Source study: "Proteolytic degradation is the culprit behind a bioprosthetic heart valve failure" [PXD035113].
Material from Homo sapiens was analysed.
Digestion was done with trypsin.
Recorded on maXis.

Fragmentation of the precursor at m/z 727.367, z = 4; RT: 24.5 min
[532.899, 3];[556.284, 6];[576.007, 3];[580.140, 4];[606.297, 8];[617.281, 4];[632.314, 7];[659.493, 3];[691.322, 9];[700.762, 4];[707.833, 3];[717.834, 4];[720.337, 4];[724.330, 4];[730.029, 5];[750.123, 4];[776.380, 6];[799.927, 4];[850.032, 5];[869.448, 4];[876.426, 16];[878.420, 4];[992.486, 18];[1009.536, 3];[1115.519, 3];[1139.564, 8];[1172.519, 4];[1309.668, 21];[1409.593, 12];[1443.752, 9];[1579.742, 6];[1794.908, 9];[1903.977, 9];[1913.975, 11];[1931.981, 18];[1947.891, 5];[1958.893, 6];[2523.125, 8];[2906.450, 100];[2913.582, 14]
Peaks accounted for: y9 (876.426); b9 (992.486); b10 +F (1139.564); b12 +AV (1309.668); b16 2+ (869.448); b17 +G (1794.908); b18 +H (1931.981); b18-H2O (1913.975); a18 (1903.977); parent (2906.450)
Candidate: (-17.03)-QDRSKGTVHFAVVITDGHVTGSPC(+57.02)GGIK
Certainty: 0.90
PTMs: cyclisation to pyroglutamate on the N-terminus and carbamidomethylation on C24; Formula: C125H200N38O40S; Calculated monoisotopic mass: 2905.4505 Da; Matched intensity: 57%; Cleavages seen: 7 of 27; Species: Homo sapiens